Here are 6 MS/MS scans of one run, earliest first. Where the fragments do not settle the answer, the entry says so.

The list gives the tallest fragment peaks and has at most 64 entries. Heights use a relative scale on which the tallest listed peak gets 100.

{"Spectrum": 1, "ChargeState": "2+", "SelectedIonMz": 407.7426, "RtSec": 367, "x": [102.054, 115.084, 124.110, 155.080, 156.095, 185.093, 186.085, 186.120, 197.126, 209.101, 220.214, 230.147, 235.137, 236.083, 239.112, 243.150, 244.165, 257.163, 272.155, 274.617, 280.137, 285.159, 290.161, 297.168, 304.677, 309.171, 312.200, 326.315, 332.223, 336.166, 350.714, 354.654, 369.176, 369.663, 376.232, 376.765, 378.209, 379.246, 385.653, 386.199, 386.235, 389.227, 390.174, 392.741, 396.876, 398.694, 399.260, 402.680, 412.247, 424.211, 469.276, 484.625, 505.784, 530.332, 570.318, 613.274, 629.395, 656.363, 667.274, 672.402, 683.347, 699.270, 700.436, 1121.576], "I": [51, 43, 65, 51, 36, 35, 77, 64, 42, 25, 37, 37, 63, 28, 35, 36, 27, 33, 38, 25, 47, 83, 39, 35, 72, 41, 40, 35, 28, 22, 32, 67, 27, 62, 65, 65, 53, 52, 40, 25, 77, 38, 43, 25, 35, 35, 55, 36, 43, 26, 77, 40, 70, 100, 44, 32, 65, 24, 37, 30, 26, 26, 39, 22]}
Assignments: y(3) +GKK (332.223), y(5) +TP (530.332), y(6) +V (629.395), y(7) +A (700.436), y(7)^2 (350.714), b(2) +(carb)-AA (186.085), b(3) +V (285.159), b(4) +T (386.199), y(4)-NH3 (412.247), a(3) (257.163)
Best hit: (carb)-AAVTPGKK, very likely, 85%

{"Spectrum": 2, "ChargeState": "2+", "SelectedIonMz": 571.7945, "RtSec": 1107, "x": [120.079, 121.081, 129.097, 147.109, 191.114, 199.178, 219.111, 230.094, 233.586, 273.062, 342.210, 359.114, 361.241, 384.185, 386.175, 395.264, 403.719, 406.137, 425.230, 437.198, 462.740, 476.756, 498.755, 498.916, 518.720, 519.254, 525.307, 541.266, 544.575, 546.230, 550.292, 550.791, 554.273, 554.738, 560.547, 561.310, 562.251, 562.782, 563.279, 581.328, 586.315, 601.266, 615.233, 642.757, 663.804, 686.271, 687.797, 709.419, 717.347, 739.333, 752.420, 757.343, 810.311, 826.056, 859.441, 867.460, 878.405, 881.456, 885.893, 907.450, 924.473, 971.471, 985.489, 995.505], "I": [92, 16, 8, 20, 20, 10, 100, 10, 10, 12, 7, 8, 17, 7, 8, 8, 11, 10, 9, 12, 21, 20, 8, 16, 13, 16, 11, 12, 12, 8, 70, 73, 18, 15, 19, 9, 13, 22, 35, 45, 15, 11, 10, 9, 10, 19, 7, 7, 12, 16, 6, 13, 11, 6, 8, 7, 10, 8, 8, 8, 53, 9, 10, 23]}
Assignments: y(1) +K (147.109), y(3) +LT (361.241), y(5) +GY (581.328), y(6) +K(carb) (752.420), y(7) +D (867.460), y(8) +G (924.473), y(8)^2 (462.740), y(9) +A (995.505), b(2) +FA (219.111), b(5) +GDK(carb) (562.251), y(8)-NH3 (907.450), b(6)-H2O (601.266), b(8)-NH3 (878.405), a(2) (191.114), precursor-H2O^2 (562.782), precursor-NH3^2 (563.279), Imm-F (120.079)
Best hit: FAGDK(carb)GYLTK, very likely, 90%

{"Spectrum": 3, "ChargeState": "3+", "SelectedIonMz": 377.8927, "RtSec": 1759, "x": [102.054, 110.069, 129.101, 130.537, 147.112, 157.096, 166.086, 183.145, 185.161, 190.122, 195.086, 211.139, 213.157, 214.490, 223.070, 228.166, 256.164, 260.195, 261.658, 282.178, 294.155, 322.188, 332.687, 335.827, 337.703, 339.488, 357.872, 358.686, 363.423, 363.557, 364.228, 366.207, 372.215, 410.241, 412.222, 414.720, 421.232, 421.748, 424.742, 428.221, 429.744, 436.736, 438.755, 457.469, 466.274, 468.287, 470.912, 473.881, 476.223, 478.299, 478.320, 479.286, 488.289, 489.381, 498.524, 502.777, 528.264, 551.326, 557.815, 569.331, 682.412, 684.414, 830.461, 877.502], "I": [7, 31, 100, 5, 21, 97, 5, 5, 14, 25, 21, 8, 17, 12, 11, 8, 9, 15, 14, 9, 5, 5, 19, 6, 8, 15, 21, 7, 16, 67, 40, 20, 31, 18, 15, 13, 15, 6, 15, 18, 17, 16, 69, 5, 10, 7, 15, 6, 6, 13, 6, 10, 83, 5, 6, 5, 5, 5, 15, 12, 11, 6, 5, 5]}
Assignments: y(1) +K (147.112), y(2) +L (260.195), y(4) +HA (468.287), y(5) +T (569.331), y(6) +L (682.412), y(7)^2 +H (410.241), y(8)^2 +G (438.755), y(9)^2 +V (488.289), b(1) +(carb)-I (157.096), b(2) +V (256.164), b(6)^2 (332.687), b(8)^2 +HA (436.736), y(5)-H2O (551.326), y(8)-H2O^2 (429.744), y(9)-H2O^2 (479.286), a(1) (129.101), a(2) (228.166), precursor-NH3^3 (372.215), int(GH) (195.086), int(VGH) (294.155), Imm-H (110.069)
Best hit: (carb)-IVGHLTHALK, very likely, 85%

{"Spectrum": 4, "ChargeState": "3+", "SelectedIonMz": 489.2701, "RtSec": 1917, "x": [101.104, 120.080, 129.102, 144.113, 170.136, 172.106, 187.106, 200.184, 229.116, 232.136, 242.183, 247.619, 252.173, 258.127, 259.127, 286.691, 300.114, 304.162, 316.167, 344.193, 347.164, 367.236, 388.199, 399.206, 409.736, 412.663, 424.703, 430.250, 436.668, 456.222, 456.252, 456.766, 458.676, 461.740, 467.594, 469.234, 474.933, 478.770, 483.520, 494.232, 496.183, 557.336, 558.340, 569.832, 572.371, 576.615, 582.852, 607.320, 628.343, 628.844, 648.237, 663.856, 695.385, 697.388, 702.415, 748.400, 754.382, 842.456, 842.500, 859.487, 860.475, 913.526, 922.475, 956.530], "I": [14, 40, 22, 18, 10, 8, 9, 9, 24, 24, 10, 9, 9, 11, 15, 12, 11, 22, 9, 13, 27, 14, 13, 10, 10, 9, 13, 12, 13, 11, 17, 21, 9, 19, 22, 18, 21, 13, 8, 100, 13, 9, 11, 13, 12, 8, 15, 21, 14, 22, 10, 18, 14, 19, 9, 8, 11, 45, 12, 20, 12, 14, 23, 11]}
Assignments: y(2) +GR (232.136), y(3) +D (347.164), y(4) +F (494.232), y(4)^2 (247.619), y(5) +I (607.320), y(5)^2 (304.162), y(6) +F (754.382), y(8) +PA (922.475), y(8)^2 (461.740), b(7) (859.487), b(7)^2 (430.250), b(3)-NH3 (399.206), b(6)-NH3 (695.385), b(7)-NH3 (842.456), a(1) (144.113), Imm-F (120.080)
Best hit: K(carb)MLKPAFIFDGR, toss-up, 40% or KMLK(carb)PAFIFDGR, long shot, 25% or (carb)-KMLKPAFIFDGR, long shot, 20%
The fragments leave the site open.

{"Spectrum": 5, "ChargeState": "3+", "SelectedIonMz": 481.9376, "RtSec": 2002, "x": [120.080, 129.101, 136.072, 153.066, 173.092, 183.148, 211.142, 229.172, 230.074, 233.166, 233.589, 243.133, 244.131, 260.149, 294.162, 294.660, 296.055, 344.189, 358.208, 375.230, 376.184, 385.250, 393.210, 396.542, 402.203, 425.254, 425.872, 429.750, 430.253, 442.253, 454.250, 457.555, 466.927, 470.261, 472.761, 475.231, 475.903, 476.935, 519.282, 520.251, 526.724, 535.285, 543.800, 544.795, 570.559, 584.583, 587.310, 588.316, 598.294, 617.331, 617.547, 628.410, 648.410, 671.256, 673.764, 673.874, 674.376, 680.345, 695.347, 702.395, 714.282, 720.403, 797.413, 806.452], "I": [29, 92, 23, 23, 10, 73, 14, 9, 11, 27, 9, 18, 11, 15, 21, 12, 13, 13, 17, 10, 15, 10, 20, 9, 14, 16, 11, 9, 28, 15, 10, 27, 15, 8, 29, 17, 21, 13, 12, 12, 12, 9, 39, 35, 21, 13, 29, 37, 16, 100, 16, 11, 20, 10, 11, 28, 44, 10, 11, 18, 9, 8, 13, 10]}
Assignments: y(3) +SLR (375.230), y(5) +PD (587.310), y(5)^2 (294.162), y(10)^2 (543.800), y(11)^2 +F (617.331), y(12)^2 +L (673.874), b(2) +PL (211.142), b(3) +F (358.208), b(10)^2 (535.285), b(6)-H2O (598.294), a(2) (183.148), Imm-F (120.080), y(12)^2 M+1 (674.376)
Best hit: PLFGNSLKPDSLR, toss-up, 50%

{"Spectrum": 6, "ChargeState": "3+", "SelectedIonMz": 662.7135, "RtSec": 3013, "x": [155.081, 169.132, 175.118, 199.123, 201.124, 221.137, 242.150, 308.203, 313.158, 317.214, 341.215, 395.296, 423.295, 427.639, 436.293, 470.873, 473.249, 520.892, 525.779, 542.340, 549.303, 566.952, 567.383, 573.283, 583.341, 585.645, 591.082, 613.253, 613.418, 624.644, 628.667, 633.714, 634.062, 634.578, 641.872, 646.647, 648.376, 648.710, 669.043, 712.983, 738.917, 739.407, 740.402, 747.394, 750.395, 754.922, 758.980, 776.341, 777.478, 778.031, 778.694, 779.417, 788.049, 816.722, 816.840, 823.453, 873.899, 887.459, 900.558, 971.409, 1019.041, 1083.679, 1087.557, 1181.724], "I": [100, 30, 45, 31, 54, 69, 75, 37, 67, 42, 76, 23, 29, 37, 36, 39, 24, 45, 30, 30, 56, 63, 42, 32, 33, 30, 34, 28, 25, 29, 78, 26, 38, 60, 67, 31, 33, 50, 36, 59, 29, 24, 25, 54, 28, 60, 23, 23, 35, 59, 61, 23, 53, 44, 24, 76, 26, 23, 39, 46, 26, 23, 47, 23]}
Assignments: y(1) +R (175.118), y(4) +HFN (573.283), y(13)^2 (754.922), y(14)^2 +H (823.453), y(14)^3 (549.303), b(2) +(carb)-VV (242.150), b(3) +V (341.215), b(8) (900.558), b(11)-H2O (1181.724)
Best hit: (carb)-VVVHPLVLLSVVDHFNR, toss-up, 40%

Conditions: Organism of origin: Homo sapiens. Proteomic effects of CRISPR/Cas9-mediated POR knockdown in the human hepatic cell line HepaRG were studied. Two independent POR knockdown lines were compared with a vector control line using label-free LC-MS/MS, with three biological replicates each. Sample conditions: strain: HepaRG; material: differentiated HepaRG cells. Digestion protease: trypsin. The data come from 6550 iFunnel Q-TOF LC/MS.